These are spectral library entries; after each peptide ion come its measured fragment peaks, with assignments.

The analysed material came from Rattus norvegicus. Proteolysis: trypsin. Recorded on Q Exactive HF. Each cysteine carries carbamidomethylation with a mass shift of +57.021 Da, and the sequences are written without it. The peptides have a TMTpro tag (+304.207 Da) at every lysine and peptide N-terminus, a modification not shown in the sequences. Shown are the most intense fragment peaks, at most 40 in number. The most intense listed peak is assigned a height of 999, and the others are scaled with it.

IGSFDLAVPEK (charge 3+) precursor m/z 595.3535
#1 110.071=11
#2 120.081=80 (immonium F)
#3 199.107=44 (internal PE-CO)
#4 201.123=12
#5 227.102=23 (internal PE)
#6 230.170=28
#7 233.180=11
#8 263.102=60 (internal FD)
#9 305.214=29 (cleaved tag)
#10 350.134=16 (internal SFD)
#11 388.288=13
#12 390.303=14 (a1)
#13 407.156=23 (internal GSFD)
#14 418.298=85 (b1)
#15 451.319=193 (y1)
#16 475.319=41 (b2)
#17 544.341=33 (b3-H2O)
#18 562.351=163 (b3)
#19 580.362=160 (y2)
#20 659.404=18 (y3-H2O)
#21 676.412=27
#22 677.414=825 (y3)
#23 681.425=19 (a4)
#24 691.409=27 (b4-H2O)
#25 709.419=65 (b4)
#26 776.482=32 (y4)
#27 806.436=39 (b5-H2O)
#28 823.444=40
#29 824.446=999 (b5)
#30 909.536=21 (a6)
#31 937.530=199 (b6)
#32 980.573=21 (a7)
#33 1008.568=255 (b7)
#34 1107.636=26 (b8)
#35 1627.808=14
#36 1782.922=19
Assignment confidence: high